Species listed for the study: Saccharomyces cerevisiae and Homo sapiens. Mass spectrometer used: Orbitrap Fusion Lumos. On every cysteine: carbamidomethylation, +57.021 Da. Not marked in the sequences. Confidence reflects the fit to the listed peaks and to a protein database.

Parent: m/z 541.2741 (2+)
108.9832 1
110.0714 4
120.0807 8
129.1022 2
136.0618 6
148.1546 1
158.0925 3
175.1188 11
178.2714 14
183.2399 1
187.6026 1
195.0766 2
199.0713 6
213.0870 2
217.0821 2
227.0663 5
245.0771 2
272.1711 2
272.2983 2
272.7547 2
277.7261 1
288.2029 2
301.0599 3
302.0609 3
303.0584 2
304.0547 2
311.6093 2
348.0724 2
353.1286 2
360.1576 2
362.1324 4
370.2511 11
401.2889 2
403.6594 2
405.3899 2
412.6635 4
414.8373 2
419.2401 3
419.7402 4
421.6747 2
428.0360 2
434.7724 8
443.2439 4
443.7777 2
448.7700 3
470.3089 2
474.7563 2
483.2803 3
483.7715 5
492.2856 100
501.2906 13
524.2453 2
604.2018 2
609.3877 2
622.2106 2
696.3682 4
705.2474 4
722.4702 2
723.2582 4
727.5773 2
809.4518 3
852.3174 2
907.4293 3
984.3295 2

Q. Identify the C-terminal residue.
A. That is arginine (R).

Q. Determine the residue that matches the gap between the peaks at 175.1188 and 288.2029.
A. That is a gap of 113.0841, so it matches leucine or isoleucine (L/I) (residue mass 113.0841).

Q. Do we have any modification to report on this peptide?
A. Yes, this peptide carries phosphorylation on S5.

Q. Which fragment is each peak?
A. 175.1188: y1; 288.2029: y2; 401.2889: y3; 419.2401: y6++; 245.0771: b2; 907.4293: b7; 158.0925: y1-NH3; 470.3089: y4-H3PO4; 370.2511: y6-H3PO4++; 434.7724: y7-H3PO4++; 474.7563: y7-H2O++; 227.0663: b2-H2O; 696.3682: b6-H3PO4; 809.4518: b7-H3PO4; 217.0821: a2; 492.2856: parent-H3PO4++

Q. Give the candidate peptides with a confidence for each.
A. DEIRS[Phospho]LLR (99%)

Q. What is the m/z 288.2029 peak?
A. mz=288.2029; ion=y2; description=the last 2 residues (LR), charge 1+

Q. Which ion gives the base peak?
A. At m/z 492.2856: parent-H3PO4++, corresponding to the whole peptide after loss of phosphoric acid.

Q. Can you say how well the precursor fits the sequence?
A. +0.7 ppm, based on a calculated m/z of 541.2737.